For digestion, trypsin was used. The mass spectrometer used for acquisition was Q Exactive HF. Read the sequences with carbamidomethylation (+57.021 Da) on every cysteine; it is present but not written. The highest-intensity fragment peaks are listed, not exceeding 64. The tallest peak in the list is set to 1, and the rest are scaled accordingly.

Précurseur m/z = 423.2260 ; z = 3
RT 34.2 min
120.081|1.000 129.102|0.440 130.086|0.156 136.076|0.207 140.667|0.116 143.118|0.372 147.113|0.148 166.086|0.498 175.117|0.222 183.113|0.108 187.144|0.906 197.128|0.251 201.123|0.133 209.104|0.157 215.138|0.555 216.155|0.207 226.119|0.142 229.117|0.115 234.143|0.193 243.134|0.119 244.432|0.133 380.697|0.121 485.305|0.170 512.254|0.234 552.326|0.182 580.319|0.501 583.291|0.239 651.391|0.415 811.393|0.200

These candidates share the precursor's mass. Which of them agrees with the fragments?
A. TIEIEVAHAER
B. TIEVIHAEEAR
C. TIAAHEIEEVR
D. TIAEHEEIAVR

Final answer: A, TIEIEVAHAER. Matched b and y ions stand at 5 for A, 2 for B, 2 for C and 2 for D.

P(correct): 0.99
Fragment matches: [(175.117, "y1"), (512.254, "y4"), (583.291, "y5"), (811.393, "y7"), (215.138, "b2"), (197.128, "b2-18"), (187.144, "a2")]